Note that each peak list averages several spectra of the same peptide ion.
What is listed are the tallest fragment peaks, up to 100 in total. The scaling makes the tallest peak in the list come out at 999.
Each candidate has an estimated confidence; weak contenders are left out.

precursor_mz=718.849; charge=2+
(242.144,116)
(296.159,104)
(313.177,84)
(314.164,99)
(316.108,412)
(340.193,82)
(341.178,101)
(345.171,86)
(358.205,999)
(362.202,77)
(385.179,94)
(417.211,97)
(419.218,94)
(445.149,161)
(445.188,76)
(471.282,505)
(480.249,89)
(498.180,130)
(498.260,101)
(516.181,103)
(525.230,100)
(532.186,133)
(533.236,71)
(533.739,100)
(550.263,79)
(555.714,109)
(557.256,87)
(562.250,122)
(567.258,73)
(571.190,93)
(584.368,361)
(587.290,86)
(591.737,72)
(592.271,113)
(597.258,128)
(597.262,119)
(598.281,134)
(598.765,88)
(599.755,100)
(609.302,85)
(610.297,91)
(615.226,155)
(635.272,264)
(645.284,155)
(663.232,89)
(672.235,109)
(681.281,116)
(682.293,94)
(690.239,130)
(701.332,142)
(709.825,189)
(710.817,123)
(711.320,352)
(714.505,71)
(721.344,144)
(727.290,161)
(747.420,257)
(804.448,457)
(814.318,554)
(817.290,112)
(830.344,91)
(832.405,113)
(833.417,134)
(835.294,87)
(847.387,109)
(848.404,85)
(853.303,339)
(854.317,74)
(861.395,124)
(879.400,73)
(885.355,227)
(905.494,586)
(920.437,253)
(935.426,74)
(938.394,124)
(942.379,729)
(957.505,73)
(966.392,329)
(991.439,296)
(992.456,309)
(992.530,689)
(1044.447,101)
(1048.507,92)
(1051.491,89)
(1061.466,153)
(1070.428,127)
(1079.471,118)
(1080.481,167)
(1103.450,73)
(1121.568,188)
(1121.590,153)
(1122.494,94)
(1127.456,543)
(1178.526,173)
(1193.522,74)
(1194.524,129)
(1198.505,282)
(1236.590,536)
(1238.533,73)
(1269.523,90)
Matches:
1) AEDESTGYILPNK: 0.99
Mods: none
Share of listed intensity explained: 42%
Stretches of unproven order: A1-E2, P11-K13
Annotated peaks: 316.108 b3, 340.193 y3-H2O, 341.178 y3-NH3, 358.205 y3, 445.149 b4, 471.282 y4, 532.186 b5, 584.368 y5, 610.297 y11-NH3^2, 615.226 b6-H2O, 672.235 b7-H2O, 690.239 b7, 709.825 prec-H2O^2, 747.420 y6, 804.448 y7, 835.294 b8-H2O, 853.303 b8, 854.317 b8 isotope, 905.494 y8, 938.394 a9, 966.392 b9, 992.530 y9, 1051.491 a10, 1061.466 b10-H2O, 1079.471 b10, 1121.568 y10, 1236.590 y11

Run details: The sample derives from Zea mays. For these spectra the fragmentation method was CID.